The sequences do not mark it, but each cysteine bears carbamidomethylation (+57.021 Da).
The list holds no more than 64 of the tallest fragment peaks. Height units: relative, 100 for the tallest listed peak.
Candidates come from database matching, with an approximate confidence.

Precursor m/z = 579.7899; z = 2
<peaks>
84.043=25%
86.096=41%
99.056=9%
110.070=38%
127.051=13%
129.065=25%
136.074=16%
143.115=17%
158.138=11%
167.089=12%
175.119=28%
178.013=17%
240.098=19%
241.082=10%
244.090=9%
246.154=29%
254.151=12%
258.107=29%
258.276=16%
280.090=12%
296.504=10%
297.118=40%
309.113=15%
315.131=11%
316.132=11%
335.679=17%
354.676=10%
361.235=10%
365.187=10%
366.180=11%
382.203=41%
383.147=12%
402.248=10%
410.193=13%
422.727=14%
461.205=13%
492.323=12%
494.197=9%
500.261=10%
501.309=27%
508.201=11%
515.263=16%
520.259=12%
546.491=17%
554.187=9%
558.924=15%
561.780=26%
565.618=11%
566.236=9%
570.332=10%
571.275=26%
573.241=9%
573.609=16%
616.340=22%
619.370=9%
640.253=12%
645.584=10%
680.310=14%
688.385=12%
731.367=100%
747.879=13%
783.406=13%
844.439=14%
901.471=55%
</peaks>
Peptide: EQGLDDVNIR
Chance of being right: 0.99
Competing matches: -
Molecular formula: C47H79N15O19 | Calculated monoisotopic mass: 1157.5677 Da | Cleavages seen: 8 of 9 | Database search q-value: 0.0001 | Species: Haloferax mediterranei | Observed mass: 1157.565 Da | Order not fixed by the main ion series: N8-I9
Fragment ions:
| m/z | ion |
|---|---|
| 175.119 | y1 |
| 402.248 | y3 |
| 501.309 | y4 |
| 616.340 | y5 |
| 731.367 | y6 |
| 844.439 | y7 |
| 422.727 | y7++ |
| 901.471 | y8 |
| 515.263 | y9++ |
| 258.107 | b2 |
| 315.131 | b3 |
| 240.098 | b2-H2O |
| 241.082 | b2-NH3 |
| 297.118 | b3-H2O |
| 640.253 | b6-H2O |
| 571.275 | precursor-NH3++ |
| 86.096 | immonium L/I |

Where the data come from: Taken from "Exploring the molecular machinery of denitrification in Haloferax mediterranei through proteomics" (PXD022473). The sample material stems from Haloferax mediterranei ATCC 33500. Sample details: strain: R-4 (ATCC 33500); material: membrane fraction (detergent micelles); genotype: wild type; treatment: anaerobic with 50 mM nitrate (denitrifying); time: 6 days anaerobic incubation; medium: 20% salt water with 0.5% yeast extract; extract: Triton X-100 solubilised membrane proteins; method: reversed-phase peptide LC, positive ESI QTOF, Auto MS/MS. Cleavage enzyme: trypsin. Fragmented using CID.